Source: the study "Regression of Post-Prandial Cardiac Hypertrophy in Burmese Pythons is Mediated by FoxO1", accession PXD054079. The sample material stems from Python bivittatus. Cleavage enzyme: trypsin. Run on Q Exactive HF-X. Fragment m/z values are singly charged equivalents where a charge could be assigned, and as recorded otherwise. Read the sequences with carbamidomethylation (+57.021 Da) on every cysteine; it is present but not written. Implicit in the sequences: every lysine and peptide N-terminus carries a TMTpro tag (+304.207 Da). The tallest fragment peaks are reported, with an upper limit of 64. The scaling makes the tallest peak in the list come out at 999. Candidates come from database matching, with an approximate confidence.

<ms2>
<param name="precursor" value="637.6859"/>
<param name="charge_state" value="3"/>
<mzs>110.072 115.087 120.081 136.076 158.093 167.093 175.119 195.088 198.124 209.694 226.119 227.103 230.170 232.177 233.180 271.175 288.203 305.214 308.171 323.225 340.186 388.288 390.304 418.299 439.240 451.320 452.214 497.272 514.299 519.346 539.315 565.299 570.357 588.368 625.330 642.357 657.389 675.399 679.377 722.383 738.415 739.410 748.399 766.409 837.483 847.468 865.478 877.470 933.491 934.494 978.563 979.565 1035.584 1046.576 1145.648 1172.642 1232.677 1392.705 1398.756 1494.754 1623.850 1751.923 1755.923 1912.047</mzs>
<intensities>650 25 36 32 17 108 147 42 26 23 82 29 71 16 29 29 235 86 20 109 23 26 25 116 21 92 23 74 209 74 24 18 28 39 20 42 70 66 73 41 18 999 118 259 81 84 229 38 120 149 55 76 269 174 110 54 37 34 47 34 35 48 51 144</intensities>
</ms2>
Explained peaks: y1 at 175.119 | y2 at 288.203 | y4 at 514.299 | y5 at 642.357 | y6 at 739.410 | y8 at 933.491 | y9 at 1046.576 | y10 at 1145.648 | y11 at 1232.677 | y12 at 1392.705 | b1 at 418.299 | b2 at 519.346 | b3 at 679.377 | b4 at 766.409 | b5 at 865.478 | b6 at 978.563 | b7 at 1035.584 | b8 at 1172.642 | b12 at 1623.850 | y1-NH3 at 158.093 | y2-NH3 at 271.175 | y4-NH3 at 497.272 | y5-NH3 at 625.330 | y6-NH3 at 722.383 | b4-H2O at 748.399 | b5-H2O at 847.468 | a1 at 390.304 | a4 at 738.415 | a5 at 837.483 | int. GH-CO at 167.093 | int. GH at 195.088 | int. PQ-CO at 198.124 | int. PQ at 226.119 | int. PE at 227.103 | int. LGH at 308.171 | int. PEI at 340.186 | int. PQPE at 452.214 | int. PQPEI at 565.299 | immonium H at 110.072 | tag ion at 305.214
Peptide: LTCSVLGHPQPEIR (99%)
Modified residues: only the fixed ones
Chemical formula: C77[13C]7H140N22[15N]2O24S
Theoretical neutral mass: 1910.0369 Da
Error: -0.5 ppm
Explained intensity: 79%
Bond coverage: 12 of 13
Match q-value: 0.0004
Source protein: Basal cell adhesion molecule (BCAM, A0A9F5IJ88)
Position in protein: 446-459
Taxon: Python bivittatus
Precursor neutral mass: 1910.036 Da
Stretches of unproven order: P11-E12